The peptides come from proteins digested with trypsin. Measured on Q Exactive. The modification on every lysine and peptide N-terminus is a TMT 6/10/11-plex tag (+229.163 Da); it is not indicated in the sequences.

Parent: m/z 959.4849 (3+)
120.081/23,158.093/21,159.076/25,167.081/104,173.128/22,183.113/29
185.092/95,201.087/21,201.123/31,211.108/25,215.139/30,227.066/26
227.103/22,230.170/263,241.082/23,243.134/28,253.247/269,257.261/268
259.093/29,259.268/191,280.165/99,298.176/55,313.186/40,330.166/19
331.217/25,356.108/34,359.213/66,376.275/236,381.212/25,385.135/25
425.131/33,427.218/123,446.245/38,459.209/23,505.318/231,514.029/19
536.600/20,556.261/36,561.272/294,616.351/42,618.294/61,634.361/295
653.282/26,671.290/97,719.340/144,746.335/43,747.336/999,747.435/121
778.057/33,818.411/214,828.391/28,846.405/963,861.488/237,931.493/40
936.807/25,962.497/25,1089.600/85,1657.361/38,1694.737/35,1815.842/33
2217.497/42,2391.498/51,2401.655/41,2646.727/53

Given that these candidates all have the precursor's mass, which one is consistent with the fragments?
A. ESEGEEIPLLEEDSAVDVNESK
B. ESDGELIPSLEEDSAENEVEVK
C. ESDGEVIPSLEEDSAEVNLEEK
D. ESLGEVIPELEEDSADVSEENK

Chosen: C (ESDGEVIPSLEEDSAEVNLEEK). Matching the b and y ions to the spectrum gives 3 for A, 6 for B, 11 for C and 4 for D.

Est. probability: 0.99
Assignments:
376.275 y1 +K
505.318 y2 +E
634.361 y3 +E
861.488 y5 +NL
1089.600 y7 +EV
359.213 b1 +E
446.245 b2 +S
561.272 b3 +D
618.294 b4 +G
747.336 b5 +E
846.405 b6 +V
616.351 y3-H2O
828.391 b6-H2O
331.217 a1
719.340 a5
818.411 a6
159.076 internal SA
167.081 internal PS-H2O
173.128 internal SL-CO
183.113 internal SL-H2O
185.092 internal PS
201.087 internal AE
201.123 internal SL
215.139 internal LE-CO
241.082 internal EE-H2O
243.134 internal LE
259.093 internal EE
280.165 internal IPS-H2O
298.176 internal IPS
330.166 internal SLE
427.218 internal PSLE
459.209 internal SLEE
556.261 internal PSLEE
671.290 internal PSLEED
230.170 whole tag